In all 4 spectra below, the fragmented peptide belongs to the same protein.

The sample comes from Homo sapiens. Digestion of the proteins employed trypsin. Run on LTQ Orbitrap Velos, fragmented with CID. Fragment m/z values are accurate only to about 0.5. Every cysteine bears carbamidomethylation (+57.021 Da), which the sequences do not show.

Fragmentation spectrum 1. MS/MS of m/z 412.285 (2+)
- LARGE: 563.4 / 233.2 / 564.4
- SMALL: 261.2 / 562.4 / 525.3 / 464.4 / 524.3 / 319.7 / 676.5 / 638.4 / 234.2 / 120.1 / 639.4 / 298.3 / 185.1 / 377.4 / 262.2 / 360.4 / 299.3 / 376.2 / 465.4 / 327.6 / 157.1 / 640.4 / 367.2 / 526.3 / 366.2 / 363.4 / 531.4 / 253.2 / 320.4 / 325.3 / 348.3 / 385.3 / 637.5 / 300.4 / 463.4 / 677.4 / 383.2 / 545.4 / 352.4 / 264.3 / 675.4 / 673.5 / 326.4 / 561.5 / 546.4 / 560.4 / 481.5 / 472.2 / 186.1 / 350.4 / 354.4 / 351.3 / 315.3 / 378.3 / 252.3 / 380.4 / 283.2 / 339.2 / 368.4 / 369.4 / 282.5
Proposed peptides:
1. FLVTVIK(+4)	99%
Explained peaks:
| m/z | ion |
|---|---|
| 563.4 | y5 |
| 233.2 | a2 |
| 564.4 | y5 M+1 |
| 261.2 | b2 |
| 464.4 | y4 |
| 676.5 | y6 |
| 360.4 | b3 |
| 465.4 | y4 M+1 |
| 677.4 | y6 M+1 |

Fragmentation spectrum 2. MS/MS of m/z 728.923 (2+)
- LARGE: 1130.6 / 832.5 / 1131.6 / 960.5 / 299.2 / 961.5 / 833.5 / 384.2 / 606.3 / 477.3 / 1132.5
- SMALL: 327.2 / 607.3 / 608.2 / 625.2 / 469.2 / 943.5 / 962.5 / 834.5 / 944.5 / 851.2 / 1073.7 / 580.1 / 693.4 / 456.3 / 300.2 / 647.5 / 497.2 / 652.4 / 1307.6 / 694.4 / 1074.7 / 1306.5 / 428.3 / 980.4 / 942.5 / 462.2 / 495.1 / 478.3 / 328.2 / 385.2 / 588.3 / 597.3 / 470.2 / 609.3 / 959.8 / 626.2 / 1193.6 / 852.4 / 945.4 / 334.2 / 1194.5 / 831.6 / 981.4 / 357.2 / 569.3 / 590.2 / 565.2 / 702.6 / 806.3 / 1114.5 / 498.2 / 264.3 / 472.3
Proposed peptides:
1. YYGLQILENVIK(+4)	99%
Explained peaks:
| m/z | ion |
|---|---|
| 1130.6 | y10 |
| 832.5 | y7 |
| 1131.6 | y10 M+1 |
| 960.5 | y8 |
| 299.2 | a2 |
| 833.5 | y7 M+1 |
| 384.2 | b3 |
| 606.3 | y5 |
| 477.3 | y4 |
| 327.2 | b2 |
| 625.2 | b5 |
| 469.2 | a4 |
| 943.5 | y8-NH3 |
| 851.2 | b7 |
| 1073.7 | y9 |
| 647.5 | y11^2+ |
| 497.2 | b4 |
| 1074.7 | y9 M+1 |
| 1306.5 | b11 |
| 980.4 | b8 |
| 942.5 | y8-H2O |
| 478.3 | y4 M+1 |
| 385.2 | b3 M+1 |
| 588.3 | y5-H2O |
| 597.3 | a5 |
| 626.2 | b5 M+1 |
| 1193.6 | b10 |
| 852.4 | b7 M+1 |
| 1194.5 | b10 M+1 |
| 981.4 | b8 M+1 |
| 498.2 | b4 M+1 |
| 264.3 | y2 |

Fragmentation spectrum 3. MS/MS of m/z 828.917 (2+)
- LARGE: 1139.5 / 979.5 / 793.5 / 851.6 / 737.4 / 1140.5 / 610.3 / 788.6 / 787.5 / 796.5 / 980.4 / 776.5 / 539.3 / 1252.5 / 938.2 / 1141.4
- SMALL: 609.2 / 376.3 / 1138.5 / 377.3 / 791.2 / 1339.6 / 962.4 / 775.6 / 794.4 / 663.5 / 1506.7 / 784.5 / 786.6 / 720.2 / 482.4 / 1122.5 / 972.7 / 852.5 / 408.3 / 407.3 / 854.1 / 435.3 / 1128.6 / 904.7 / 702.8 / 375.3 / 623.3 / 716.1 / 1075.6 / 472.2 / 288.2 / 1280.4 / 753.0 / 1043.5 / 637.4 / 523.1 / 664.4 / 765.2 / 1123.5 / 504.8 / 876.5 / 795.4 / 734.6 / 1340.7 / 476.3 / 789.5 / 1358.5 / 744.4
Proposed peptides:
1. TSESLCQNNM(ox)VILK(+4)	99%
Explained peaks:
| m/z | ion |
|---|---|
| 1139.5 | y9 |
| 979.5 | y8 |
| 851.6 | y7 |
| 737.4 | y6 |
| 1140.5 | y9 M+1 |
| 980.4 | y8 M+1 |
| 1252.5 | y10 or a11 |
| 1339.6 | y11 |
| 962.4 | y8-NH3 |
| 1506.7 | b13 |
| 1122.5 | y9-NH3 |
| 852.5 | y7 M+1 |
| 623.3 | y5 |
| 1280.4 | b11 |
| 1123.5 | y9-NH3 M+1 |
| 1340.7 | y11 M+1 |
| 476.3 | y4 |

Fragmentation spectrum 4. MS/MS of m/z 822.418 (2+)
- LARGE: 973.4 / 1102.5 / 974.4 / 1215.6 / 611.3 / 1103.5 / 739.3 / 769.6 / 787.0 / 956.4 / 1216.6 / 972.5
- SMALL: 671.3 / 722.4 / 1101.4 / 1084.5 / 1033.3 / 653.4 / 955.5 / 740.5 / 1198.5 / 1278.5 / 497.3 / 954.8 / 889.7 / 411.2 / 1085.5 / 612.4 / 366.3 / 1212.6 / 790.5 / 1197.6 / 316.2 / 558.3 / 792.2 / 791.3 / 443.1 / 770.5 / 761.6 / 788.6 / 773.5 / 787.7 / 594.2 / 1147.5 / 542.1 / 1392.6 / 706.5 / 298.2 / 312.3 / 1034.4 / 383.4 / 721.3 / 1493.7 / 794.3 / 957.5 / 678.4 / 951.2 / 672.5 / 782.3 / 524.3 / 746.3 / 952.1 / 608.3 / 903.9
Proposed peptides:
1. VDTILEFSQNMNTK(+4)	98%
Explained peaks:
| m/z | ion |
|---|---|
| 973.4 | y8 |
| 1102.5 | y9 |
| 974.4 | y8 M+1 |
| 1215.6 | y10 |
| 611.3 | y5 |
| 1103.5 | y9 M+1 |
| 739.3 | y6 |
| 1216.6 | y10 M+1 |
| 671.3 | b6 |
| 1033.3 | b9 |
| 653.4 | b6-H2O |
| 740.5 | y6 M+1 |
| 1198.5 | y10-NH3 |
| 1278.5 | b11 |
| 497.3 | y4 |
| 411.2 | b4-H2O |
| 612.4 | y5 M+1 |
| 366.3 | y3 |
| 1197.6 | y10-H2O |
| 316.2 | b3 |
| 594.2 | y5-NH3 |
| 1147.5 | b10 |
| 1392.6 | b12 |
| 1034.4 | b9 M+1 |
| 721.3 | y6-H2O |
| 1493.7 | b13 |
| 672.5 | b6 M+1 |
| 524.3 | b5-H2O |
| 608.3 | y10^2+ |

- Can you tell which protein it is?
  Exportin-1 (XPO1, O14980).

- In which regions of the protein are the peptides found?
  VDTILEFSQNMNTK (63-76), YYGLQILENVIK (77-88), TSESLCQNNMVILK (159-172), FLVTVIK (516-522).

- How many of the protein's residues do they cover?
  47 of its 1071 residues (4%).